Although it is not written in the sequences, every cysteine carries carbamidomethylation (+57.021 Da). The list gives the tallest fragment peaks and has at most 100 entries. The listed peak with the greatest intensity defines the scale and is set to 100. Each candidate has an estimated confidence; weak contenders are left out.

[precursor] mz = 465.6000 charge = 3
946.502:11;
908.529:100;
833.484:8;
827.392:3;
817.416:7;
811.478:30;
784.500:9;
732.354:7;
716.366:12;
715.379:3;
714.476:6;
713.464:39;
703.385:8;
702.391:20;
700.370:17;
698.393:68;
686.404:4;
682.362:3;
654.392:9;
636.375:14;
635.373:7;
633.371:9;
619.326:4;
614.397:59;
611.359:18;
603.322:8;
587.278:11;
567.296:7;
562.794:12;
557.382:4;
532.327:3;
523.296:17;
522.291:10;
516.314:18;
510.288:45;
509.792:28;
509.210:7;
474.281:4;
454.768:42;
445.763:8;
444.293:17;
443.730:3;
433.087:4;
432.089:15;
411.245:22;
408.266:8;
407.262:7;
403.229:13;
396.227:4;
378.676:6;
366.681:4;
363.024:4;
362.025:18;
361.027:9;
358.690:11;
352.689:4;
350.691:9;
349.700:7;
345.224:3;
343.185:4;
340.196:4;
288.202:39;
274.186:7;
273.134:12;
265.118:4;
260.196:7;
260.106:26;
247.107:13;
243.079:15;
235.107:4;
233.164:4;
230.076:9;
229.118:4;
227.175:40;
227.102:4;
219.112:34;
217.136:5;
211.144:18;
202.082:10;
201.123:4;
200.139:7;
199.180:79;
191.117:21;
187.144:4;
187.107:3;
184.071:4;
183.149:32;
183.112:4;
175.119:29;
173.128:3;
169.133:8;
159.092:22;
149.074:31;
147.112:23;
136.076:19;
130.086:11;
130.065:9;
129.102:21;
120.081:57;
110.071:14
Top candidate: LLMQPLSSIHVR picked at isotope +1
Estimated confidence: 55%
Could also be: LLMQ[Deamidated]PLSSIHVR, probability 35%
Protein: Telomere-associated protein RIF1 (RIF1, Q5UIP0)
Observed mass: 1393.778 Da (M+1 peak)
Fragment matches (first sequence): {"175.119": "y1+", "274.186": "y2+", "411.245": "y3+", "611.359": "y5+", "698.393": "y6+", "349.700": "y6++", "811.478": "y7+", "908.529": "y8+", "454.768": "y8++", "227.175": "b2+", "445.763": "y8-H2O++", "509.792": "y9-H2O++", "510.288": "y9-NH3++", "199.180": "a2+", "110.071": "H immonium"}

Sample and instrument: Sample source (organism): Homo sapiens. The proteins underwent trypsin digestion. Fragment ions were generated by HCD.